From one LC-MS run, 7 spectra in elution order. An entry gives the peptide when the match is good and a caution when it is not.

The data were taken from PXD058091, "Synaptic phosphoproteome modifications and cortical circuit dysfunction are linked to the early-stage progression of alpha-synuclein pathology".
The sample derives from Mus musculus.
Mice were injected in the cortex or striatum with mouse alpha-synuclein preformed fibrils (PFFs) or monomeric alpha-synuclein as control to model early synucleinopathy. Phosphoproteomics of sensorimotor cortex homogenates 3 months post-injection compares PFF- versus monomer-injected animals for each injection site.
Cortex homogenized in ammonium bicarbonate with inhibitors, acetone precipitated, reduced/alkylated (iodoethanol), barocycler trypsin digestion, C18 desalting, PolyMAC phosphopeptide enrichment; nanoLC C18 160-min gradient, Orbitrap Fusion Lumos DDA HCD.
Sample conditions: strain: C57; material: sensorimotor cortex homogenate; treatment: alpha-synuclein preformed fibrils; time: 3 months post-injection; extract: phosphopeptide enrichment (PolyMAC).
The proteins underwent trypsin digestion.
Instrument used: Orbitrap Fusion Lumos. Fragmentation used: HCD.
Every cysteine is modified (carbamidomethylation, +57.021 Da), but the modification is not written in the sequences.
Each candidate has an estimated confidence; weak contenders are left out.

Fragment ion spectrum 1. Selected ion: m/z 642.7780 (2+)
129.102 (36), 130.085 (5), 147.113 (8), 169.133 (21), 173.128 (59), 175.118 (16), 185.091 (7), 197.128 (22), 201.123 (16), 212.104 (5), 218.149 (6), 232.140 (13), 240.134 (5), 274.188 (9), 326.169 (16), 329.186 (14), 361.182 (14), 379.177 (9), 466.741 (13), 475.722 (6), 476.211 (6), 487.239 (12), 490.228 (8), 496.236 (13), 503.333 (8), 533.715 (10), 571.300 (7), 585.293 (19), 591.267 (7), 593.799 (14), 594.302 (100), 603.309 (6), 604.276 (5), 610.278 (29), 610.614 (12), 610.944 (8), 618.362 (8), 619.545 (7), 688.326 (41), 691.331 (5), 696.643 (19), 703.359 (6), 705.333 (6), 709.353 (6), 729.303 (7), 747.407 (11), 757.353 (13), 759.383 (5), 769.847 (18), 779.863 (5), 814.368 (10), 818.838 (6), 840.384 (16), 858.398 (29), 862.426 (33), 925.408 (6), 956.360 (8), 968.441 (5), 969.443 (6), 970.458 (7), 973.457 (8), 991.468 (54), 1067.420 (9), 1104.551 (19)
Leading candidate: SIQTS[+79.9663]PTEEGR
Probability: 0.99
Formula: C48H82N15O24P
Monoisotopic mass: 1283.5395 Da
Taxon: Mus musculus
Observed mass: 1283.541 Da
Stretches of unproven order: S1-I2, T4-S5
Matched peaks:
129.102 36 unassigned
130.085 5 unassigned
147.113 8 unassigned
169.133 21 unassigned
173.128 59 a2
175.118 16 y1
185.091 7 unassigned
197.128 22 unassigned
201.123 16 b2
212.104 5 unassigned
218.149 6 unassigned
232.140 13 y2
240.134 5 unassigned
274.188 9 unassigned
326.169 16 unassigned
329.186 14 b3
361.182 14 y3
379.177 9 y7-H3PO4++
466.741 13 unassigned
475.722 6 unassigned
476.211 6 unassigned
487.239 12 unassigned
490.228 8 y4
496.236 13 unassigned
503.333 8 unassigned
533.715 10 y9-H2O++
571.300 7 unassigned
585.293 19 unassigned
591.267 7 y5
593.799 14 unassigned
594.302 100 unassigned
603.309 6 unassigned
604.276 5 unassigned
610.278 29 unassigned
610.614 12 unassigned
610.944 8 unassigned
618.362 8 unassigned
619.545 7 unassigned
688.326 41 y6
691.331 5 unassigned
696.643 19 unassigned
703.359 6 unassigned
705.333 6 unassigned
709.353 6 unassigned
729.303 7 unassigned
747.407 11 unassigned
757.353 13 y7-H3PO4
759.383 5 unassigned
769.847 18 unassigned
779.863 5 unassigned
814.368 10 unassigned
818.838 6 unassigned
840.384 16 unassigned
858.398 29 y8-H3PO4
862.426 33 unassigned
925.408 6 unassigned
956.360 8 unassigned
968.441 5 unassigned
969.443 6 unassigned
970.458 7 unassigned
973.457 8 unassigned
991.468 54 unassigned
1067.420 9 unassigned
1104.551 19 unassigned

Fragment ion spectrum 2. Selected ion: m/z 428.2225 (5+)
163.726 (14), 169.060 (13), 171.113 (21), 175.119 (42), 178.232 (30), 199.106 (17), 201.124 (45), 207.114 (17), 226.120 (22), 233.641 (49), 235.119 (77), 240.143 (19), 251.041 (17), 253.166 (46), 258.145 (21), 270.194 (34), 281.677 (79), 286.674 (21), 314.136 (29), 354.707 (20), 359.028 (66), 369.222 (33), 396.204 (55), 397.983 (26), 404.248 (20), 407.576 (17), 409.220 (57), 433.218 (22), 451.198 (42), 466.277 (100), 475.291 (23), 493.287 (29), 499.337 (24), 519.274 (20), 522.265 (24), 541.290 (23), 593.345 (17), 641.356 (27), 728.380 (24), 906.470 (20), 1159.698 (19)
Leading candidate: HPTDIRPPEQVKS[+79.9663]PAKEK
Probability: 0.90
Formula: C90H150N27O31P
Monoisotopic mass: 2136.0729 Da
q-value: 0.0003
Taxon: Mus musculus
Observed mass: 2136.076 Da
Stretches of unproven order: H1-P2, T3-D4, I5-P7, P8-E9, Q10-S13, K16-K18
Matched peaks:
163.726 14 unassigned
169.060 13 unassigned
171.113 21 unassigned
175.119 42 unassigned
178.232 30 unassigned
199.106 17 unassigned
201.124 45 unassigned
207.114 17 unassigned
226.120 22 unassigned
233.641 49 unassigned
235.119 77 b2
240.143 19 unassigned
251.041 17 unassigned
253.166 46 unassigned
258.145 21 y2-H2O
270.194 34 unassigned
281.677 79 unassigned
286.674 21 y5++
314.136 29 PTD internal
354.707 20 unassigned
359.028 66 unassigned
369.222 33 unassigned
396.204 55 unassigned
397.983 26 unassigned
404.248 20 y3
407.576 17 unassigned
409.220 57 b7++
433.218 22 unassigned
451.198 42 b4
466.277 100 unassigned
475.291 23 y4
493.287 29 unassigned
499.337 24 unassigned
519.274 20 unassigned
522.265 24 b9++
541.290 23 unassigned
593.345 17 unassigned
641.356 27 y6-H3PO4
728.380 24 unassigned
906.470 20 unassigned
1159.698 19 unassigned

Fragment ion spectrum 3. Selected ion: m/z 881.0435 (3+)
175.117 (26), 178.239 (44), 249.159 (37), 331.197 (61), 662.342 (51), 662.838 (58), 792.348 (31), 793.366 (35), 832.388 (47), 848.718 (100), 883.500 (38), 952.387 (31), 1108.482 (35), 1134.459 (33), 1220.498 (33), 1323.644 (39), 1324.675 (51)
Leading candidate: AVGRLEAVSHTSDMHCGYGDS[+79.9663]PSK
Probability: 0.90
Formula: C105H166N33O41PS2
Monoisotopic mass: 2640.1098 Da
Taxon: Mus musculus
Observed mass: 2640.109 Da
Stretches of unproven order: A1-L5, E6-S9, H10-D13, M14-S21, P22-K24
Matched peaks:
175.117 26 unassigned
178.239 44 unassigned
249.159 37 b5++
331.197 61 y3
662.342 51 b13++
662.838 58 b13++ isotope
792.348 31 y8-H3PO4
793.366 35 unassigned
832.388 47 unassigned
848.718 100 unassigned
883.500 38 b9
952.387 31 y9-H3PO4
1108.482 35 unassigned
1134.459 33 unassigned
1220.498 33 y11-H3PO4
1323.644 39 b13
1324.675 51 unassigned

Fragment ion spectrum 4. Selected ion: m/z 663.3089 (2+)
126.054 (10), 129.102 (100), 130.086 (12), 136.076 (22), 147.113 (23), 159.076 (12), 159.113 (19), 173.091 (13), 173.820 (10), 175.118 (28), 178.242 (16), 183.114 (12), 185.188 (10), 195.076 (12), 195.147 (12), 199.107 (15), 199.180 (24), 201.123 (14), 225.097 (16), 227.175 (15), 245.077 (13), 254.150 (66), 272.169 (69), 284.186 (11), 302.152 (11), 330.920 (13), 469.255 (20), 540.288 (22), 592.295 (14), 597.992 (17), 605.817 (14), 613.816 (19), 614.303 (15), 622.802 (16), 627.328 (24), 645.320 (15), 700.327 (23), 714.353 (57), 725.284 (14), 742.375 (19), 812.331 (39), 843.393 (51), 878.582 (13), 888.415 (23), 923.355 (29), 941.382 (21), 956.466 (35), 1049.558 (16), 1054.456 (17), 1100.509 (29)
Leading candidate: ASLLESSAAGS[+79.9663]PR
Probability: 0.99
Formula: C51H89N16O23P
Monoisotopic mass: 1324.6024 Da
Taxon: Mus musculus
Observed mass: 1324.603 Da
Stretches of unproven order: A1-S2, S7-S11
Matched peaks:
126.054 10 unassigned
129.102 100 unassigned
130.086 12 unassigned
136.076 22 unassigned
147.113 23 unassigned
159.076 12 b2
159.113 19 unassigned
173.091 13 unassigned
173.820 10 unassigned
175.118 28 y1
178.242 16 unassigned
183.114 12 SL-H2O internal
185.188 10 unassigned
195.076 12 unassigned
195.147 12 unassigned
199.107 15 unassigned
199.180 24 LL-CO internal
201.123 14 SL internal
225.097 16 unassigned
227.175 15 LL internal
245.077 13 unassigned
254.150 66 b3-H2O
272.169 69 y2
284.186 11 unassigned
302.152 11 unassigned
330.920 13 unassigned
469.255 20 y5-H3PO4
540.288 22 y6-H3PO4
592.295 14 unassigned
597.992 17 unassigned
605.817 14 unassigned
613.816 19 unassigned
614.303 15 unassigned
622.802 16 unassigned
627.328 24 y7-H3PO4
645.320 15 unassigned
700.327 23 unassigned
714.353 57 y8-H3PO4
725.284 14 y7
742.375 19 unassigned
812.331 39 y8
843.393 51 y9-H3PO4
878.582 13 unassigned
888.415 23 unassigned
923.355 29 y9-H2O
941.382 21 y9
956.466 35 b11-H3PO4
1049.558 16 unassigned
1054.456 17 b11
1100.509 29 unassigned

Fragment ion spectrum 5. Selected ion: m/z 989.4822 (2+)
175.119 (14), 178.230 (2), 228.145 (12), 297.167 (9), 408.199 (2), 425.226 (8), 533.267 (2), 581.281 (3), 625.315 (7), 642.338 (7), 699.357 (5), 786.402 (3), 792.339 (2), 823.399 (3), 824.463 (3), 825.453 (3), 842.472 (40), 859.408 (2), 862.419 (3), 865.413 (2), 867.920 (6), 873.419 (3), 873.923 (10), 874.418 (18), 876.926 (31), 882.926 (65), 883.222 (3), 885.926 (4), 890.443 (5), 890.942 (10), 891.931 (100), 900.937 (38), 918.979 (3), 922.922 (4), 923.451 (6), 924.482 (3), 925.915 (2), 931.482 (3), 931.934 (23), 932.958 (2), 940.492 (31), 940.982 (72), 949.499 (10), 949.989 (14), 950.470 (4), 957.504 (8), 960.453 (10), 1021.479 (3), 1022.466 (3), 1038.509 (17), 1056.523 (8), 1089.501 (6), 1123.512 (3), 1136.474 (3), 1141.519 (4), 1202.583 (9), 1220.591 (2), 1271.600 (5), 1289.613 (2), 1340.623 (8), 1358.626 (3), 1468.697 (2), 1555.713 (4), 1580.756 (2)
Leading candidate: KLHGRS[+79.9663]FDDPIVQTER
Probability: 0.90
Formula: C82H133N26O29P
Monoisotopic mass: 1976.9469 Da
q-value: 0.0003
Taxon: Mus musculus
Observed mass: 1976.950 Da
Stretches of unproven order: K1-D8, P10-V12, Q13-E15
Matched peaks:
175.119 14 y1
178.230 2 unassigned
228.145 12 unassigned
297.167 9 unassigned
408.199 2 unassigned
425.226 8 unassigned
533.267 2 y4
581.281 3 unassigned
625.315 7 unassigned
642.338 7 unassigned
699.357 5 unassigned
786.402 3 unassigned
792.339 2 unassigned
823.399 3 unassigned
824.463 3 y7-H2O
825.453 3 y7-NH3
842.472 40 y7
859.408 2 unassigned
862.419 3 unassigned
865.413 2 unassigned
867.920 6 unassigned
873.419 3 unassigned
873.923 10 unassigned
874.418 18 unassigned
876.926 31 unassigned
882.926 65 unassigned
883.222 3 unassigned
885.926 4 unassigned
890.443 5 unassigned
890.942 10 unassigned
891.931 100 unassigned
900.937 38 unassigned
918.979 3 unassigned
922.922 4 unassigned
923.451 6 unassigned
924.482 3 unassigned
925.915 2 unassigned
931.482 3 unassigned
931.934 23 unassigned
932.958 2 unassigned
940.492 31 p-H3PO4++
940.982 72 unassigned
949.499 10 unassigned
949.989 14 unassigned
950.470 4 unassigned
957.504 8 y8
960.453 10 unassigned
1021.479 3 b8
1022.466 3 unassigned
1038.509 17 b9-H3PO4
1056.523 8 unassigned
1089.501 6 unassigned
1123.512 3 unassigned
1136.474 3 b9
1141.519 4 unassigned
1202.583 9 y10-NH3
1220.591 2 unassigned
1271.600 5 unassigned
1289.613 2 unassigned
1340.623 8 unassigned
1358.626 3 unassigned
1468.697 2 unassigned
1555.713 4 b13-H2O
1580.756 2 unassigned

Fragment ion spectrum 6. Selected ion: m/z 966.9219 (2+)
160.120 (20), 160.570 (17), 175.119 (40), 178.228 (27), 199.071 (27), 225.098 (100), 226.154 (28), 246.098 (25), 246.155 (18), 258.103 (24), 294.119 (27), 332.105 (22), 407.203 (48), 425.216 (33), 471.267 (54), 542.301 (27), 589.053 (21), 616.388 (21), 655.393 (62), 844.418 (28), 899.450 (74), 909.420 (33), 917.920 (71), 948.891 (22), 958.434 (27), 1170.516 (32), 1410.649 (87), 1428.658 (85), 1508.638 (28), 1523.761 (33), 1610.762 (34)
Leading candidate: HSSLPTES[+79.9663]DEDIAPAQR
Probability: 0.60
Runners-up: HSSLPT[+79.9663]ESDEDIAPAQR (0.35)
Taxon: Mus musculus
Observed mass: 1931.829 Da
Matched peaks for the leading candidate:
160.120 20 unassigned
160.570 17 unassigned
175.119 40 y1
178.228 27 unassigned
199.071 27 unassigned
225.098 100 b2
226.154 28 unassigned
246.098 25 unassigned
246.155 18 unassigned
258.103 24 unassigned
294.119 27 b3-H2O
332.105 22 unassigned
407.203 48 b4-H2O
425.216 33 b4
471.267 54 y4
542.301 27 y5
589.053 21 unassigned
616.388 21 unassigned
655.393 62 y6
844.418 28 unassigned
899.450 74 y8
909.420 33 unassigned
917.920 71 p-H3PO4++
948.891 22 unassigned
958.434 27 unassigned
1170.516 32 unassigned
1410.649 87 y13-H3PO4
1428.658 85 unassigned
1508.638 28 y13
1523.761 33 y14-H3PO4
1610.762 34 y15-H3PO4

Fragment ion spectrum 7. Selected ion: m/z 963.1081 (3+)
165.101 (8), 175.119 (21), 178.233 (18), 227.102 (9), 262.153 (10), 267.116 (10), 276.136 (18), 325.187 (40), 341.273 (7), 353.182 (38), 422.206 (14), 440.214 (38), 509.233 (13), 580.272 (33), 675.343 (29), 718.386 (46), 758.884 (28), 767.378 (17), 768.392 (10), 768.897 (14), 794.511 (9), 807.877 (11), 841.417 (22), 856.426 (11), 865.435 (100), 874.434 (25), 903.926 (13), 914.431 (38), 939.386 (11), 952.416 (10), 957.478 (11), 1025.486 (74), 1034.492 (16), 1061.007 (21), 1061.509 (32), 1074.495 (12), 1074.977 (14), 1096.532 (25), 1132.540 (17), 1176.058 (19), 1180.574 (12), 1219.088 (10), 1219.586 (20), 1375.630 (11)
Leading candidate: [-17.0265]-QAGLSSAAAPFSSDSPRPTHPS[+79.9663]PQSSTR
Probability: 0.85
Formula: C118H184N37O46P
Monoisotopic mass: 2886.2934 Da
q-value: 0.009
Taxon: Mus musculus
Observed mass: 2886.302 Da
Stretches of unproven order: Q1-L4, S6-A9, P10-F11, S12-D14, S15-H20, P21-S22, P23-T27
Matched peaks:
165.101 8 unassigned
175.119 21 y1
178.233 18 unassigned
227.102 9 unassigned
262.153 10 unassigned
267.116 10 unassigned
276.136 18 unassigned
325.187 40 a4
341.273 7 unassigned
353.182 38 b4
422.206 14 b5-H2O
440.214 38 b5
509.233 13 b6-H2O
580.272 33 b7-H2O
675.343 29 y6
718.386 46 unassigned
758.884 28 y14-H3PO4++
767.378 17 unassigned
768.392 10 unassigned
768.897 14 unassigned
794.511 9 unassigned
807.877 11 y14++
841.417 22 y8-H3PO4
856.426 11 unassigned
865.435 100 unassigned
874.434 25 unassigned
903.926 13 unassigned
914.431 38 unassigned
939.386 11 y8
952.416 10 y17++
957.478 11 unassigned
1025.486 74 y19-H3PO4++
1034.492 16 unassigned
1061.007 21 y20-H3PO4++
1061.509 32 y20-H3PO4++ isotope
1074.495 12 y19++
1074.977 14 unassigned
1096.532 25 y21-H3PO4++
1132.540 17 unassigned
1176.058 19 unassigned
1180.574 12 unassigned
1219.088 10 y24-H3PO4++
1219.586 20 y24-H3PO4++ isotope
1375.630 11 unassigned